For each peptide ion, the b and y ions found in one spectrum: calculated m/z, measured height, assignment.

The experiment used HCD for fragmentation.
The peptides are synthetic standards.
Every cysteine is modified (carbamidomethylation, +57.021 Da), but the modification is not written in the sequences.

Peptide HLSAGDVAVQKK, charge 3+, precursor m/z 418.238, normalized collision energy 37
147.113[17] = y(1)
251.150[100] = b(2)
251.671[5] = y(4)++
275.208[41] = y(2)
287.190[4] = y(5)++
336.724[2] = y(6)++
338.182[13] = b(3)
403.266[18] = y(3)
409.219[12] = b(4)
466.241[26] = b(5)
502.335[30] = y(4)
573.372[41] = y(5)
581.268[88] = b(6)
672.440[4] = y(6)
680.336[11] = b(7)
751.373[4] = b(8)
844.489[2] = y(8)

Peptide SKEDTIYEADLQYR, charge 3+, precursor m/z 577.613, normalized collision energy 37
173.092[3] = b(3)++
175.119[35] = y(1)
216.134[18] = b(2)
281.129[1] = b(5)++
290.166[3] = y(4)++
338.182[35] = y(2)
345.177[10] = b(3)
383.198[4] = y(6)++
460.204[22] = b(4)
466.241[55] = y(3)
561.251[23] = b(5)
579.325[100] = y(4)
674.336[34] = b(6)
694.352[68] = y(5)
765.389[77] = y(6)
837.399[8] = b(7)
894.432[38] = y(7)
966.441[3] = b(8)
1057.495[15] = y(8)
1152.505[2] = b(10)

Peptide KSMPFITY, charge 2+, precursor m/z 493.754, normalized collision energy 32
182.081[100] = y(1)
216.134[4] = b(2)
283.129[88] = y(2)
347.175[15] = b(3)
403.217[4] = b(7)++
444.228[6] = b(4)
591.296[49] = b(5)
640.334[3] = y(5)
704.380[38] = b(6)
805.428[11] = b(7)

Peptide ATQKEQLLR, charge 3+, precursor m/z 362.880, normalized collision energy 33
173.092[14] = b(2)
175.119[66] = y(1)
288.203[47] = y(2)
393.745[15] = y(6)++
401.287[41] = y(3)
508.298[3] = y(8)++
529.346[53] = y(4)
558.288[2] = b(5)
658.388[100] = y(5)
786.483[40] = y(6)

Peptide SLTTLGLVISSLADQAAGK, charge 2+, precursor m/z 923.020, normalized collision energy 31
147.113[19] = y(1)
201.123[62] = b(2)
204.134[32] = y(2)
275.171[31] = y(3)
302.171[17] = b(3)
346.208[26] = y(4)
403.219[14] = b(4)
474.267[39] = y(5)
516.303[8] = b(5)
573.324[14] = b(6)
589.294[43] = y(6)
660.331[41] = y(7)
686.408[22] = b(7)
773.415[21] = y(8)
785.477[12] = b(8)
860.447[44] = y(9)
898.561[10] = b(9)
947.479[87] = y(10)
1060.563[100] = y(11)
1159.632[67] = y(12)
1272.716[20] = y(13)
1329.737[64] = y(14)
1442.821[11] = y(15)

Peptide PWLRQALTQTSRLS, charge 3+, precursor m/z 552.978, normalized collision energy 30
106.050[25] = y(1)
219.134[12] = y(2)
284.139[30] = b(2)
341.195[10] = b(5)++
346.190[4] = y(6)++
376.714[66] = b(6)++
396.714[7] = y(7)++
397.223[6] = b(3)
433.256[36] = b(7)++
462.267[27] = y(4)
483.780[16] = b(8)++
547.809[9] = b(9)++
563.315[73] = y(5)
598.333[6] = b(10)++
630.855[12] = y(11)++
641.849[6] = b(11)++
681.383[9] = b(5)
687.397[100] = y(12)++
691.373[57] = y(6)
752.420[31] = b(6)
776.441[4] = b(13)++
780.436[96] = y(13)++
792.421[57] = y(7)
865.504[24] = b(7)
905.505[6] = y(8)
966.552[7] = b(8)

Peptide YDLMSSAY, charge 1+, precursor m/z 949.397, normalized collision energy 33
182.081[13] = y(1)
253.118[13] = y(2)
279.098[99] = b(2)
340.150[3] = y(3)
392.182[100] = b(3)
427.182[4] = y(4)
523.222[5] = b(4)
558.223[2] = y(5)
610.254[3] = b(5)
697.286[1] = b(6)

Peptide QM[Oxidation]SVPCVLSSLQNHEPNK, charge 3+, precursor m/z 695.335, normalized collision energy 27
147.113[1] = y(1)
276.101[3] = b(2)
358.208[10] = y(3)
462.202[2] = b(4)
533.767[1] = y(9)++
577.283[3] = y(10)++
633.826[4] = y(11)++
719.285[1] = b(6)
738.353[3] = y(6)
763.375[1] = y(13)++
811.901[100] = y(14)++
818.354[1] = b(7)
861.436[4] = y(15)++
866.411[4] = y(7)
904.952[9] = y(16)++
978.469[3] = y(17)++
979.496[3] = y(8)
1066.528[4] = y(9)
1153.560[10] = y(10)
1266.644[4] = y(11)
1365.712[1] = y(12)